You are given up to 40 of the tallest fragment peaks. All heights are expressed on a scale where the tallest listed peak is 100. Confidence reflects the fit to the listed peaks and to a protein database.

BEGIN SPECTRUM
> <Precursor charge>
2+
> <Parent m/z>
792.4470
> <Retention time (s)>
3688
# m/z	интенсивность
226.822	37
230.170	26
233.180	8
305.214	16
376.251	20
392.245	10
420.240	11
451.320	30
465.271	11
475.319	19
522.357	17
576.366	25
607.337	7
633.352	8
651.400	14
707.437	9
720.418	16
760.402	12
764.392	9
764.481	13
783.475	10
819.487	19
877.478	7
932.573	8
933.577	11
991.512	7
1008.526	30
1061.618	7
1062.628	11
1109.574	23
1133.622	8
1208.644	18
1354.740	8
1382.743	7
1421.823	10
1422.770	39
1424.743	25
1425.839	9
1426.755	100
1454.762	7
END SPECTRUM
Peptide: [TMTpro]-AVTPGQAAVFYR, probability 0.90
Explained intensity: 22%
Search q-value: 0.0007
Protein match: tRNA-specific 2-thiouridylase MnmA (mnmA, Q6MLR7)
Protein's organism: Bdellovibrio bacteriovorus
Observed mass: 1582.879 Da
Fragment annotation:
* 1008.526 = y9
* 576.366 = b3
* 1109.574 = y10
* 376.251 = b1
* 475.319 = b2
* 1208.644 = y11
* 305.214 = intact tag

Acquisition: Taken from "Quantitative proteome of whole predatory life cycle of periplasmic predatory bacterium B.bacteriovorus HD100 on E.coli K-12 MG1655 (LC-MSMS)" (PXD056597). The origin of the sample is Bdellovibrio bacteriovorus HD100. Experimental condition: strain: HD100 and K-12 MG1655; material: cell pellet; genotype: wild type; medium: Ca/HEPES buffer. Protease for the digest: trypsin. Instrument: Orbitrap Fusion Lumos.